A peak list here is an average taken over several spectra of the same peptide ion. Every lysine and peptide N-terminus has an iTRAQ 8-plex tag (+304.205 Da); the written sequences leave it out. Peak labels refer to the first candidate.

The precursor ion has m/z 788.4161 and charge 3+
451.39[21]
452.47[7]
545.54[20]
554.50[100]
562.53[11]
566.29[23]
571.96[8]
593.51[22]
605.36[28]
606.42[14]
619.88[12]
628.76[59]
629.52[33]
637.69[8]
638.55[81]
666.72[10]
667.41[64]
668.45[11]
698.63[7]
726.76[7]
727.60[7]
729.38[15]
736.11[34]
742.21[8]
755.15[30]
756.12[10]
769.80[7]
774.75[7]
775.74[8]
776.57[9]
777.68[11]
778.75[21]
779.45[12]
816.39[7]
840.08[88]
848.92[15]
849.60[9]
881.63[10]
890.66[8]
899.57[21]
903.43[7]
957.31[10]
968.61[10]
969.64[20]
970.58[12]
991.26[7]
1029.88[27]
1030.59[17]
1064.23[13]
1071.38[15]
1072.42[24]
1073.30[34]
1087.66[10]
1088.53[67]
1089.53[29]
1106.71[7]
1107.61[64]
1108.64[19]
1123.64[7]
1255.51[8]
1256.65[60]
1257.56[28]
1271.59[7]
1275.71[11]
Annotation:
y7++ 554.50
b13-H2O++ 840.08
y9++ 638.55
b7 1088.53
y3 667.41
y7 1107.61
b9 1256.65
b9++ 628.76
b7 isotope 1089.53
b9 isotope 1257.56
y2 or b2 566.29
b8++ 593.51
y14++ or b14++ 899.57
y1 451.39
y7 isotope 1108.64
b3 729.38
b13++ 848.92
b9-H2O++ 619.88
y3 isotope 668.45
y9 1275.71
y5 881.63
b15++ 957.31
y1 isotope 452.47
y12++ 774.75
b4 816.39
b5 903.43
Peptide matches: {"FNYSSGQPAPETITDK": 0.99}
Molecular formula: C91[13C]14H163N25[15N]2O34; Intensity explained: 61%; Bonds covered: 9 of 15; From protein: Phosphoglucomutase, chloroplastic (PGMP, Q9SCY0); Location: 195-210; Taxon: Arabidopsis thaliana

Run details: Sampled organism(s): Arabidopsis thaliana. Fragmentation was carried out by CID. Low-resolution MS/MS; allow 0.5 m/z on fragment masses.